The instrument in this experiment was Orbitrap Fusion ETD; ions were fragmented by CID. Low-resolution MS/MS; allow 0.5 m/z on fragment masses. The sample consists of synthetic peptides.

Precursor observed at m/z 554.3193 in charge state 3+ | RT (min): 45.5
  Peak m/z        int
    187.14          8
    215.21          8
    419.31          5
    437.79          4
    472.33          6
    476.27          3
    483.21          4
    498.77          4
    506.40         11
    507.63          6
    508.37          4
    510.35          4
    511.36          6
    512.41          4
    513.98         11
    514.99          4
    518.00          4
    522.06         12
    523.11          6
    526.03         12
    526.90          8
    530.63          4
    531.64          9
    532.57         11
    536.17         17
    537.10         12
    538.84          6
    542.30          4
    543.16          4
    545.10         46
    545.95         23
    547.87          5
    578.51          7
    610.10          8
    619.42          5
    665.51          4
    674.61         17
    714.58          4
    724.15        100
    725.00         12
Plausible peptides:
1) TLVEFPQKVLSPFR (99%)
Mods: none
Monoisotopic mass: 1659.9348 Da
Explained intensity: 47%
Neutral mass: 1659.936 Da
Order not fixed by the main ion series: T1-L2, P6-K8, P12-R14
Identified fragments:
| m/z | ion |
|---|---|
| 724.15 | y12++ |
| 536.17 | y9++ |
| 674.61 | y11++ |
| 522.06 | b9++ |
| 506.40 | y4 |
| 215.21 | b2 |
| 610.10 | y10++ |
| 187.14 | a2 |
| 578.51 | b10++ |
| 472.33 | b8++ |
| 419.31 | y3 |
| 619.42 | y5 |